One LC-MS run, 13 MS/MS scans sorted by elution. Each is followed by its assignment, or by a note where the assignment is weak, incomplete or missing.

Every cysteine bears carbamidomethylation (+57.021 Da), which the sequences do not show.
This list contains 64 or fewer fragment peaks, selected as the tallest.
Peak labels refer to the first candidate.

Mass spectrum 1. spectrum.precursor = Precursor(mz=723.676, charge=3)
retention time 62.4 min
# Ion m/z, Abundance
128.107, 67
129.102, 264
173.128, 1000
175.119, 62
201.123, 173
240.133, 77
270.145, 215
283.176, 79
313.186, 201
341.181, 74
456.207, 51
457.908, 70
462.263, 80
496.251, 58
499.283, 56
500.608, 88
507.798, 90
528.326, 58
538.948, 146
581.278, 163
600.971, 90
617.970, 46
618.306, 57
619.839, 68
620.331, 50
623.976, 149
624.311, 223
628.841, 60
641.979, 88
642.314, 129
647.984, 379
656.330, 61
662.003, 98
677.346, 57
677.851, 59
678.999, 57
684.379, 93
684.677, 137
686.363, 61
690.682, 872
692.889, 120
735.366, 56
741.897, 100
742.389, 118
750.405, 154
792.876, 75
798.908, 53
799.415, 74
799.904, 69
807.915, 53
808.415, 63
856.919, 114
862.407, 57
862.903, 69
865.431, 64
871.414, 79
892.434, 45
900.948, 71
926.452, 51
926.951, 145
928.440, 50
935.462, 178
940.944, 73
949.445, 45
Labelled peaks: 129.102 y1-H2O | 173.128 a2 | 201.123 b2 | 270.145 b3-H3PO4 | 341.181 b4-H3PO4 | 456.207 b5-H3PO4 | 499.283 y8-NH3^2 | 507.798 y8^2 | 528.326 y4 | 600.971 y15^3 | 684.379 y11-NH3^2 | 690.682 prec-H3PO4^3 | 692.889 y11^2 | 741.897 y12-NH3^2 | 750.405 y12^2 | 798.908 y13-H2O^2 | 799.415 y13-H2O^2 isotope | 807.915 y13^2 | 808.415 y13^2 isotope | 856.919 y14-NH3^2 | 865.431 y14^2 | 892.434 y15-NH3^2 | 900.948 y15^2 | 935.462 y16-H3PO4^2
Best hit: SIS[+79.9663]ADDDLQESSRRPQRK isolated at M+1 (prob. 90%)
Monoisotopic mass: 2167.0019 Da; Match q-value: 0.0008; Organism: Homo sapiens

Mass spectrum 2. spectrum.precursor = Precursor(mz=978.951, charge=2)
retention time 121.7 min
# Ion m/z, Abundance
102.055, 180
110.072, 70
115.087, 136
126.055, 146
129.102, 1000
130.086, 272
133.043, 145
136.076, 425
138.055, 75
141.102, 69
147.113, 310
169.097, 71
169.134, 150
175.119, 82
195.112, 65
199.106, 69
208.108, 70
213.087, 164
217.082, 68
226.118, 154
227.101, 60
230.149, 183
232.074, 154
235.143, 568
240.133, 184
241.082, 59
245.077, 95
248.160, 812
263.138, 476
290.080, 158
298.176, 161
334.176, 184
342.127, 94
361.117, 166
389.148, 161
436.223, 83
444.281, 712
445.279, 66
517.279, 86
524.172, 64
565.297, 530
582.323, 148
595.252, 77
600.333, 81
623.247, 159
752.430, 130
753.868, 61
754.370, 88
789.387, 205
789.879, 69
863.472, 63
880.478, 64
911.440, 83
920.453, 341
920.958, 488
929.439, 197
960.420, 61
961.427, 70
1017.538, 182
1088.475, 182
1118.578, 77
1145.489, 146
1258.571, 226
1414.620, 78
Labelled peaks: 102.055 E immonium | 110.072 H immonium | 129.102 y1-H2O | 130.086 y1-NH3 | 133.043 C(cam) immonium | 136.076 Y immonium | 147.113 y1 | 230.149 y2-H2O | 232.074 internal AC | 235.143 a2 | 248.160 y2 | 263.138 b2 | 290.080 internal CE | 298.176 internal PVT | 334.176 b3 | 361.117 internal ACE | 389.148 internal CEV | 444.281 y4 | 595.252 a5 | 600.333 y6-H3PO4 | 623.247 b5 | 960.420 b8 | 961.427 b8 isotope | 1088.475 b9 | 1145.489 b10 | 1258.571 b11 | 1414.620 b13-H3PO4
Best hit: VYACEVTHQGLSS[+79.9663]PVTK isolated at M+1 (prob. 85%) / VYACEVTHQGLS[+79.9663]SPVTK isolated at M+1 (prob. 10%)
Positional isomers that this scan does not fully resolve.
Monoisotopic mass: 1954.8860 Da; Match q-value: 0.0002

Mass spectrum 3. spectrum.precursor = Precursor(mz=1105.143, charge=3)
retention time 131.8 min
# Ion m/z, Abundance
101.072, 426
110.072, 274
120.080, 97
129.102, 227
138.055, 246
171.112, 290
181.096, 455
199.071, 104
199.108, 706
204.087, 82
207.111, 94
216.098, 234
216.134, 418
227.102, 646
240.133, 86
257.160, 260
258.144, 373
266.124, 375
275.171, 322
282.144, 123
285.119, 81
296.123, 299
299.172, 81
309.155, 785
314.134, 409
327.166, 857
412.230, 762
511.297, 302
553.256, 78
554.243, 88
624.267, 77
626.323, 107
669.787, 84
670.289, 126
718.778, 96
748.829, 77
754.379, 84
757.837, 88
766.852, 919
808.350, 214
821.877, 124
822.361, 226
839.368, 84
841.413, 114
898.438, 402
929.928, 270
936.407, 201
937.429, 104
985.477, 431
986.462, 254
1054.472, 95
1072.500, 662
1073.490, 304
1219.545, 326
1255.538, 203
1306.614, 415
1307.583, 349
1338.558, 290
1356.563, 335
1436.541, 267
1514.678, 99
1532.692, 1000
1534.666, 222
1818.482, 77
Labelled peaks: 101.072 Q immonium | 110.072 H immonium | 120.080 F immonium | 129.102 y1-H2O | 171.112 internal TP-CO | 181.096 internal TP-H2O | 199.071 b2-NH3 | 199.108 internal TP | 216.098 b2 | 227.102 internal PE | 257.160 y2-H2O | 258.144 y2-NH3 | 266.124 internal HQ | 275.171 y2 | 285.119 b3-H2O | 296.123 internal PES-H2O | 309.155 internal PTQ-H2O | 314.134 internal PES | 327.166 internal PTQ | 412.230 y3 | 511.297 y4 | 553.256 internal PTQPE | 626.323 y5 | 718.778 b13-H2O^2 | 754.379 y6 | 757.837 y14-H2O^2 | 766.852 y14^2 | 808.350 b8-H3PO4 | 821.877 y15-H2O^2 | 822.361 y15-NH3^2 | 841.413 y7 | 898.438 y8 | 929.928 y17^2 | 936.407 b9-H3PO4 | 985.477 y9 | 1072.500 y10 | 1255.538 b12-H3PO4 | 1436.541 b13-H2O | 1514.678 y14-H2O | 1532.692 y14 | 1534.666 b29-H3PO4^2
Best hit: TNSDS[+79.9663]ALHQSTMTPTQPESFSSGSQDVHQK isolated at M+1 (prob. 45%) / TNS[+79.9663]DSALHQSTMTPTQPESFSSGSQDVHQK isolated at M+1 (prob. 45%)
Positional isomers that this scan does not fully resolve.
Organism: Homo sapiens

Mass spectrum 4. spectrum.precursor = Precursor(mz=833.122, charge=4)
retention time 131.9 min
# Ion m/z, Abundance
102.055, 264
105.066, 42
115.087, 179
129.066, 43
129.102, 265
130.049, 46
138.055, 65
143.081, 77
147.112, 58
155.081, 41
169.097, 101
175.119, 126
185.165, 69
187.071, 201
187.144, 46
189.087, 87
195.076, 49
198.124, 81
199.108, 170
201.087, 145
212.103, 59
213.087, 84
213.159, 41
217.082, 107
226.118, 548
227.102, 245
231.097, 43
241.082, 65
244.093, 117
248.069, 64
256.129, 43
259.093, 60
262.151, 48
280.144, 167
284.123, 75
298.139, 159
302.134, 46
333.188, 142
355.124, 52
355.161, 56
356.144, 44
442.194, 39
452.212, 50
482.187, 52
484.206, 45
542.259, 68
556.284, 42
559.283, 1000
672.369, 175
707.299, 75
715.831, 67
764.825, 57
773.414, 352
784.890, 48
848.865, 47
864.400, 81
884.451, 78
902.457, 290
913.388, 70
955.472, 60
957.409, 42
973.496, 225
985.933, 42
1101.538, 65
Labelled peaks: 102.055 E immonium | 115.087 internal AA-CO | 129.066 internal AG | 143.081 internal AA | 169.097 internal PA | 175.119 y1 | 187.071 internal EG | 189.087 a2 | 198.124 internal PQ-CO | 199.108 internal EP-CO | 201.087 internal AE | 213.087 internal ET-H2O | 217.082 b2 | 226.118 internal PQ | 227.102 internal EP | 231.097 internal ET | 241.082 internal EE-H2O | 244.093 internal GEG | 259.093 internal EE | 262.151 y2 | 280.144 y5^2 | 284.123 internal AET-H2O | 298.139 internal PAE | 302.134 internal AET | 333.188 y3 | 355.161 internal EPQ | 356.144 internal PEE | 442.194 b4 | 452.212 internal EPQP | 484.206 internal QPEE | 542.259 y5-NH3 | 559.283 y5 | 672.369 y6 | 773.414 y7 | 884.451 y8-H2O | 902.457 y8 | 973.496 y9
Best hit: SEPQPEEGS[+79.9663]PAGGQKGGAPAEGEGAAETLPEASR isolated at M+1 (prob. 85%)
Monoisotopic mass: 3327.4529 Da; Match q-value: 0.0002; Organism: Homo sapiens

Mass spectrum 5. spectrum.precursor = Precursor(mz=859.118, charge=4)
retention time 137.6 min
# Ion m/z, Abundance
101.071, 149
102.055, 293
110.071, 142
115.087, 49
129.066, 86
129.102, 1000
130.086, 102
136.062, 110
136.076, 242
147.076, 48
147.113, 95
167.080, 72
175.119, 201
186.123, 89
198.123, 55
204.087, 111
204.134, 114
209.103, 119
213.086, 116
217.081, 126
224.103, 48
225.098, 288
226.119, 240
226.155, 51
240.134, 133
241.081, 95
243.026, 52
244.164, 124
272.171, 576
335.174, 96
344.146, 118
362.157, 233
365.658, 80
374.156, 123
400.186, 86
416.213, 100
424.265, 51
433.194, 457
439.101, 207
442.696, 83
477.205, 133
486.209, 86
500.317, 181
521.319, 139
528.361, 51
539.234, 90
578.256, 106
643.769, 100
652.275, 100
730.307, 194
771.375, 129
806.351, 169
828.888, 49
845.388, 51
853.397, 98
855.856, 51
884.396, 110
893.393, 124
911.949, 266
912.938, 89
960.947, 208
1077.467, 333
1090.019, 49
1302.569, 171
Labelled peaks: 101.071 Q immonium | 110.071 H immonium | 129.102 y1-H2O | 130.086 y1-NH3 | 147.113 y1 | 186.123 y2-H2O | 198.123 internal QP-CO | 204.134 y2 | 209.103 internal HA | 225.098 b2 | 226.119 internal QP | 335.174 y3 | 344.146 b3-H2O | 362.157 b3 | 365.658 b7-H3PO4^2 | 433.194 b4 | 442.696 b9-H3PO4^2 | 486.209 b10-H3PO4^2 | 539.234 y10^2 | 578.256 y5 | 643.769 b15-H3PO4^2 | 730.307 b7-H3PO4 | 806.351 y7 | 855.856 y15^2 | 893.393 y8 | 911.949 y17-H3PO4^2 | 960.947 y17^2 | 1077.467 y10 | 1090.019 y22-H3PO4^2 | 1302.569 y12
Best hit: SHHAPMS[+79.9663]PGSSGGGGQPLART[+79.9663]PQPSSPMDQMGK isolated at M+1 (prob. 98%)
Monoisotopic mass: 3431.4248 Da; Organism: Homo sapiens

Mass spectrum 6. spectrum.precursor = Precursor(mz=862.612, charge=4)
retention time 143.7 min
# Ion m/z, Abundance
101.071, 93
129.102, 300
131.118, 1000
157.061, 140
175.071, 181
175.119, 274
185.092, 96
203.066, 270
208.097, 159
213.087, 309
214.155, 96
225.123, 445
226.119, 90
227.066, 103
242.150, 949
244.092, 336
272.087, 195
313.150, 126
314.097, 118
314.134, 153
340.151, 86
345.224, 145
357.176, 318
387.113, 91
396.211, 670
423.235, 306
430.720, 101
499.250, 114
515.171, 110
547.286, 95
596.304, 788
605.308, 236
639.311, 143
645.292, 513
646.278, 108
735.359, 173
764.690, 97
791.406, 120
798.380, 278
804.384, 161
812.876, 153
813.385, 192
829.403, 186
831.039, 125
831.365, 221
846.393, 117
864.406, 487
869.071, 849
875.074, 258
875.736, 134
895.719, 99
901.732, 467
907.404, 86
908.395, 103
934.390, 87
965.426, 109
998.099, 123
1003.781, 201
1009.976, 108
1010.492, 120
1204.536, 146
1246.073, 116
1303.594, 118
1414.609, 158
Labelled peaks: 101.071 Q immonium | 175.119 y1 | 214.155 a2 | 225.123 b2-NH3 | 242.150 b2 | 340.151 b3-NH3 | 357.176 b3 | 396.211 y6^2 | 423.235 y3 | 430.720 y7-H3PO4^2 | 499.250 y8-H3PO4^2 | 596.304 y10-H3PO4^2 | 645.292 y10^2 | 934.390 y24^3 | 1204.536 y21^2
Best hit: LQDSSDPDT[+79.9663]GSEEEGSSRLSPPHS[+79.9663]PRDFTR isolated at M+1 (prob. 30%) / LQDSS[+79.9663]DPDTGSEEEGSSRLSPPHS[+79.9663]PRDFTR isolated at M+1 (prob. 15%) / LQDSSDPDTGSEEEGSSRLS[+79.9663]PPHS[+79.9663]PRDFTR isolated at M+1 (prob. 15%) / LQDSSDPDTGS[+79.9663]EEEGSSRLSPPHS[+79.9663]PRDFTR isolated at M+1 (prob. 10%)
Positional isomers that this scan does not fully resolve.

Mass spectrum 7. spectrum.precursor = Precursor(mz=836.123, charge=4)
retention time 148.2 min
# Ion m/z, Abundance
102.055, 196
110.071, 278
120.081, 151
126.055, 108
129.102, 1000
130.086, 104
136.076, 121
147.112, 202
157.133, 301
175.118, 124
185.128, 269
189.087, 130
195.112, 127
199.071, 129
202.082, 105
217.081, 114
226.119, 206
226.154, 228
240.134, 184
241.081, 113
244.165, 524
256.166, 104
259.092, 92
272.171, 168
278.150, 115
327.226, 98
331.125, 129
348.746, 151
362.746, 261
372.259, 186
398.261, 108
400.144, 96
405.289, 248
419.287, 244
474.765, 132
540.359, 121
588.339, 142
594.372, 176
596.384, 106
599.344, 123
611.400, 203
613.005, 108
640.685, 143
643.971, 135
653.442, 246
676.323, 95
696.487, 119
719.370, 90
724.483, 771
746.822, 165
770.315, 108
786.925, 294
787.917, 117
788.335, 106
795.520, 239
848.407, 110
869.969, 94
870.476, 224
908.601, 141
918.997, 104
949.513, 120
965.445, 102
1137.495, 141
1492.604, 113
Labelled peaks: 102.055 E immonium | 129.102 y1-H2O | 130.086 y1-NH3 | 147.112 y1 | 226.154 y2-H2O | 244.165 y2 | 256.166 internal LAA | 327.226 b6^2 | 331.125 internal SEN | 362.746 b7^2 | 372.259 y3 | 419.287 b8^2 | 540.359 b5 | 588.339 y5 | 653.442 b6 | 696.487 a7 | 719.370 y6 | 724.483 b7 | 746.822 y12^2 | 788.335 b21^3 | 848.407 y7 | 908.601 b9 | 1137.495 y9 | 1492.604 y12
Best hit: KRLAALALASSENSSS[+79.9663]T[+79.9663]PEECEEMSEKPK isolated at M+2 (prob. 25%) / KRLAALALASSENS[+79.9663]SST[+79.9663]PEECEEMSEKPK isolated at M+2 (prob. 20%) / KRLAALALASSENSS[+79.9663]ST[+79.9663]PEECEEMSEKPK isolated at M+2 (prob. 15%) / KRLAALALASS[+79.9663]ENSSST[+79.9663]PEECEEMSEKPK isolated at M+2 (prob. 15%)
Positional isomers that this scan does not fully resolve.

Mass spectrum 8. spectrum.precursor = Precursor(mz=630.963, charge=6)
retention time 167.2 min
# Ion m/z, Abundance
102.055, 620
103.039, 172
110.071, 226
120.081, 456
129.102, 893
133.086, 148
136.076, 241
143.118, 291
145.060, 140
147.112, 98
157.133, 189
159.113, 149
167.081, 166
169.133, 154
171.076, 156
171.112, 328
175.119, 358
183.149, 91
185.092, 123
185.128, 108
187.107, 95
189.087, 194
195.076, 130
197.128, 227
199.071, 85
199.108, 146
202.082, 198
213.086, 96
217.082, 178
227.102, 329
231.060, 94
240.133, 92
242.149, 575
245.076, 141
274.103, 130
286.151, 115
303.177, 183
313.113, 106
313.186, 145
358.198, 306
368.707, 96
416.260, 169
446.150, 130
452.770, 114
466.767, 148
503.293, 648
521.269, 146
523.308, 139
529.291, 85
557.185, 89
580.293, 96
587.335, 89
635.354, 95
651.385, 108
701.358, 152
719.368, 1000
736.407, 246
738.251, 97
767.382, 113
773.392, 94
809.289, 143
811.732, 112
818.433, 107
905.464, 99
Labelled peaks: 102.055 E immonium | 110.071 H immonium | 120.081 F immonium | 175.119 y1 | 286.151 y2-NH3 | 303.177 y2 | 368.707 b6^2 | 416.260 y3 | 466.767 b8^2 | 503.293 y4 | 523.308 b9^2 | 587.335 b10^2 | 651.385 b11^2 | 701.358 y6-H2O | 719.368 y6 | 736.407 b6 | 818.433 y7 | 905.464 y8
Best hit: KTQQLHPVLQKPS[+79.9663]VFGNDSDDDDETSVSESLQR isolated at M+1 (prob. 40%) / KTQQLHPVLQKPSVFGNDSDDDDET[+79.9663]SVSESLQR isolated at M+1 (prob. 25%) / KTQQLHPVLQKPSVFGNDS[+79.9663]DDDDETSVSESLQR isolated at M+1 (prob. 20%)
Positional isomers that this scan does not fully resolve.
Organism: Homo sapiens

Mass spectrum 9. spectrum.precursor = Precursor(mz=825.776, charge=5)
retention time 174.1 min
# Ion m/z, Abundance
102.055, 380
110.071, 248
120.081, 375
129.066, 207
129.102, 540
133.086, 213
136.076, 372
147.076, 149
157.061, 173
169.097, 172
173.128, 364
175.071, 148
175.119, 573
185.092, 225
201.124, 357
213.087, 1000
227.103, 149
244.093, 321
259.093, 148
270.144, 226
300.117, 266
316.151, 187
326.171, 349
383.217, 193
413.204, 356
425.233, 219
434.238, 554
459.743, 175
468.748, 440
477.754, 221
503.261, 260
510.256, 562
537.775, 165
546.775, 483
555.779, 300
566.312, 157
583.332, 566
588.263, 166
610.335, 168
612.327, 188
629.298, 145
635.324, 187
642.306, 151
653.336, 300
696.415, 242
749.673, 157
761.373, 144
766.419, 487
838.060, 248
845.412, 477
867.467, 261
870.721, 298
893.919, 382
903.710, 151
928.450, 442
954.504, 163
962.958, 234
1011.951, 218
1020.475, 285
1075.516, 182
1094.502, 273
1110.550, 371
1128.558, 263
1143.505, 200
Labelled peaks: 102.055 E immonium | 110.071 H immonium | 120.081 F immonium | 147.076 internal SS-CO | 157.061 internal SS-H2O | 173.128 internal SL-CO | 175.071 internal SS | 175.119 y1 | 185.092 internal PS | 201.124 internal SL | 213.087 internal PD | 227.103 internal PE | 259.093 internal EE | 300.117 internal SPD | 326.171 internal PDI | 383.217 y3 | 413.204 internal SPDI | 425.233 b8-H2O^2 | 434.238 b8^2 | 468.748 b9-H2O^2 | 477.754 b9^2 | 537.775 y9-NH3^2 | 555.779 b11-H2O^2 | 583.332 y5 | 588.263 internal PDIFD | 610.335 y10^2 | 612.327 b12-H2O^2 | 635.324 b6-H2O | 653.336 b6 | 696.415 y6 | 766.419 b7 | 845.412 y14^2 | 867.467 b8 | 928.450 y16-H3PO4^2 | 954.504 b9 | 1011.951 y17-H3PO4^2 | 1110.550 b11-H2O | 1128.558 b11
Best hit: RPPSQSLTSSSLSSPDIFDS[+79.9663]PS[+79.9663]PEEDKEEHISLAHR isolated at M+2 (prob. 70%) / RPPSQSLTSSSLSS[+79.9663]PDIFDSPS[+79.9663]PEEDKEEHISLAHR isolated at M+2 (prob. 10%)
Positional isomers that this scan does not fully resolve.

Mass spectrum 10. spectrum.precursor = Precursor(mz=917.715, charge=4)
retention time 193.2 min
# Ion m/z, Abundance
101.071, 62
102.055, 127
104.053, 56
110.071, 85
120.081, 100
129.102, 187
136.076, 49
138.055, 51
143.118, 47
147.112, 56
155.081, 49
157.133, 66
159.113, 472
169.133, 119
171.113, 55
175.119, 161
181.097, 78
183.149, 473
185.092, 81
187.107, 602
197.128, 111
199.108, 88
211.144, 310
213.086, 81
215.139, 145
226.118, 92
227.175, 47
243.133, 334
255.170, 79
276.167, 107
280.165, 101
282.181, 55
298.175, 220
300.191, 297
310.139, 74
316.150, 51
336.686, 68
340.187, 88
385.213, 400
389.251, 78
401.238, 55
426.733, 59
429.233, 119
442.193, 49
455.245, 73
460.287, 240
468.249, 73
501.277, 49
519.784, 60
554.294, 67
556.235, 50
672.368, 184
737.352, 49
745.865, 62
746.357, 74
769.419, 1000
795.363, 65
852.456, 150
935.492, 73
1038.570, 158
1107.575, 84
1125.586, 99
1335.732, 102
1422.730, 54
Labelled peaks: 102.055 E immonium | 143.118 internal VA-CO | 159.113 a2 | 169.133 internal PV-CO | 171.113 internal VA | 175.119 y1 | 181.097 internal TP-H2O | 183.149 internal PL-CO | 185.092 internal SP | 187.107 b2 | 197.128 internal PV | 199.108 internal TP | 211.144 internal PL | 213.086 internal PD | 215.139 internal LT | 243.133 internal IE | 276.167 y2 | 280.165 internal PVT-H2O | 282.181 b3-H2O | 298.175 internal PVT | 300.191 b3 | 310.139 internal PPD | 336.686 y6^2 | 340.187 internal IEP | 385.213 y7^2 | 389.251 y3 | 401.238 a4 | 426.733 y8-H3PO4^2 | 429.233 b4 | 442.193 internal PTEN | 460.287 y4 | 556.235 internal PTENN | 672.368 y6 | 769.419 y7 | 852.456 y8-H3PO4
Best hit: SVIEPLPVTPTRDVATSPISPTENNTT[+79.9663]PPDALTR isolated at M+1 (prob. 65%) / SVIEPLPVT[+79.9663]PTRDVATSPISPTENNTTPPDALTR isolated at M+1 (prob. 10%) / SVIEPLPVTPTRDVATS[+79.9663]PISPTENNTTPPDALTR isolated at M+1 (prob. 10%) / SVIEPLPVTPTRDVATSPIS[+79.9663]PTENNTTPPDALTR isolated at M+1 (prob. 5%)
Positional isomers that this scan does not fully resolve.
Organism: Homo sapiens

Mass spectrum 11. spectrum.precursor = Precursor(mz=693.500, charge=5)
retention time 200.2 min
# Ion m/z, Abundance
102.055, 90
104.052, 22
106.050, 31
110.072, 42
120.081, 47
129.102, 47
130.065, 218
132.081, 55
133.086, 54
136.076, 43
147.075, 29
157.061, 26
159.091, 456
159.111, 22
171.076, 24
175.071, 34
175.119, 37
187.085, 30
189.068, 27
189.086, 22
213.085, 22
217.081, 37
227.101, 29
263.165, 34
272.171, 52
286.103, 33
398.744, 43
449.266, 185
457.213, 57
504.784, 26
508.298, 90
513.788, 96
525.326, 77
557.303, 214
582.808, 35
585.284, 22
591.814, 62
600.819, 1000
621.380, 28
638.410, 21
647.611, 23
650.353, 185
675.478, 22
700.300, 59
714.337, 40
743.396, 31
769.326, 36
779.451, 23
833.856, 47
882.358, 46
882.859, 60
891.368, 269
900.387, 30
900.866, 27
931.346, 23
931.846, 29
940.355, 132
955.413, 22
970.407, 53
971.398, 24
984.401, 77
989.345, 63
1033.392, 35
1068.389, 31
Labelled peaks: 102.055 E immonium | 147.075 internal SS-CO | 157.061 internal SS-H2O | 159.091 W immonium | 171.076 internal TS-H2O | 175.071 internal SS | 175.119 y1 | 189.086 internal TS | 217.081 internal SE | 263.165 y4^2 | 272.171 y2 | 398.744 y7^2 | 449.266 y8^2 | 457.213 b4 | 504.784 y9-H2O^2 | 508.298 y4-NH3 | 513.788 y9^2 | 525.326 y4 | 557.303 y10^2 | 591.814 y11-H2O^2 | 600.819 y11^2 | 621.380 y5-NH3 | 638.410 y5 | 650.353 y12^2 | 700.300 b6 | 743.396 y13^2 | 769.326 b7-H3PO4 | 779.451 y7-NH3 | 940.355 b16-H3PO4^2 | 989.345 b16^2 | 1033.392 b17-H3PO4^2
Best hit: ANRDQDS[+79.9663]S[+79.9663]DDERALEDWVSSETSALPRPR isolated at M+1 (prob. 99%)
Monoisotopic mass: 3461.4522 Da; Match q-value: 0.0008; Organism: Homo sapiens

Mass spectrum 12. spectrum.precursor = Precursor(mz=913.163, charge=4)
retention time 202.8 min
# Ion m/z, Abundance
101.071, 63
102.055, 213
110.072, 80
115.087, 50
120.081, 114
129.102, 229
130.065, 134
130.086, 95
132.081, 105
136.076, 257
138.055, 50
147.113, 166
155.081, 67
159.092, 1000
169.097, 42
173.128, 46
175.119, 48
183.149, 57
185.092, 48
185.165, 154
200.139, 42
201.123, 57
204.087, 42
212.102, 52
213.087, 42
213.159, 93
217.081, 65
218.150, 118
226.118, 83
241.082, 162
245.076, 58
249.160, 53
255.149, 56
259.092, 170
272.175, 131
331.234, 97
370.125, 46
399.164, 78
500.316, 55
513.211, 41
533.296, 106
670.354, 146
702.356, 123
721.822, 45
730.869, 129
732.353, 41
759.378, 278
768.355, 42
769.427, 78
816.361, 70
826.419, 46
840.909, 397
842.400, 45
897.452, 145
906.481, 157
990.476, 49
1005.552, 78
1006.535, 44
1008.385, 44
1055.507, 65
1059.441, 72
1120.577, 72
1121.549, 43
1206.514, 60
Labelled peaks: 102.055 E immonium | 110.072 H immonium | 129.102 y1-H2O | 130.086 y1-NH3 | 136.076 Y immonium | 147.113 y1 | 155.081 internal GP | 159.092 W immonium | 185.165 a2 | 200.139 y2-H2O | 201.123 y2-NH3 | 212.102 internal GGP | 213.159 b2 | 217.081 internal DE-CO | 218.150 y2 | 241.082 internal EE-H2O | 245.076 internal DE | 259.092 internal EE | 331.234 y3 | 399.164 internal PWD | 533.296 y5 | 670.354 y6 | 702.356 y12^2 | 730.869 y13^2 | 759.378 y14^2 | 769.427 y7 | 840.909 y15^2 | 897.452 y16^2 | 906.481 y8 | 1005.552 y9 | 1055.507 b12-H3PO4 | 1120.577 y10
Best hit: LVS[+79.9663]ELSGGTGGDEEEEWLYGGPWDVHVHSDLAK isolated at M+1 (prob. 45%) / LVSELS[+79.9663]GGTGGDEEEEWLYGGPWDVHVHSDLAK isolated at M+1 (prob. 40%) / LVSELSGGT[+79.9663]GGDEEEEWLYGGPWDVHVHSDLAK isolated at M+1 (prob. 10%)
Positional isomers that this scan does not fully resolve.
Organism: Homo sapiens

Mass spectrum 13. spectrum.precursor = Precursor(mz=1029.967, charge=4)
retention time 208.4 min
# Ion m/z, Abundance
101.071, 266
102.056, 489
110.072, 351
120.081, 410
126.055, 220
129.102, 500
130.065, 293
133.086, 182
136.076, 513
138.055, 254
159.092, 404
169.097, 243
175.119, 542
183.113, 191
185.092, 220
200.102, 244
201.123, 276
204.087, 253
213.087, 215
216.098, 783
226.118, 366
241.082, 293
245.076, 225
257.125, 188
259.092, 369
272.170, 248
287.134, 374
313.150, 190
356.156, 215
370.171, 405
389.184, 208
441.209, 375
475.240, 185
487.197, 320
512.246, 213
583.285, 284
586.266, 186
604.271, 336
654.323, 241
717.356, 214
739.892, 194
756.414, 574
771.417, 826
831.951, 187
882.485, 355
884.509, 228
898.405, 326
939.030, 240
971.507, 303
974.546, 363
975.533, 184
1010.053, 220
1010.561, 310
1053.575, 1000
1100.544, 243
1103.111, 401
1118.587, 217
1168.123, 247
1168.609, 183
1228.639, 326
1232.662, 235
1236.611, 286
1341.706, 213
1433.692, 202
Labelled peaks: 101.071 Q immonium | 102.056 E immonium | 110.072 H immonium | 159.092 W immonium | 169.097 internal PA | 175.119 y1 | 200.102 internal QA | 216.098 b2 | 226.118 internal QP | 241.082 internal EE-H2O | 245.076 internal DE | 259.092 internal EE | 287.134 b3 | 313.150 internal SQP | 356.156 b4-H2O | 389.184 internal ASMV | 475.240 y3 | 487.197 b5-H2O | 586.266 b6-H2O | 604.271 b6 | 717.356 b7 | 739.892 y12^2 | 756.414 y6 | 831.951 y14^2 | 882.485 y15^2 | 939.030 y16^2 | 971.507 y8 | 974.546 y17^2 | 1010.053 y18^2 | 1010.561 y18^2 isotope | 1053.575 y19^2 | 1100.544 y9 | 1103.111 y20^2 | 1228.639 y10 | 1341.706 y11
Best hit: SQASMVINS[+79.9663]DT[+79.9663]DDEEEVSAALTLAHLKESQPAIWNR isolated at M+1 (prob. 90%)
Monoisotopic mass: 4114.8232 Da; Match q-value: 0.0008; Organism: Homo sapiens

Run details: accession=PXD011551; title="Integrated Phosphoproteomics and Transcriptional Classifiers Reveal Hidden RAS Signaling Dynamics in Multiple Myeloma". The sample derives from Homo sapiens. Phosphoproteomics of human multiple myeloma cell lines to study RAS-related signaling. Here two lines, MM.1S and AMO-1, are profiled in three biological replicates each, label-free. Sample details: health: multiple myeloma; strain: AMO-1; extract: phosphopeptide enrichment (Fe3+-IMAC). Cleaved with trypsin. Data were collected with HCD fragmentation on Q Exactive Plus.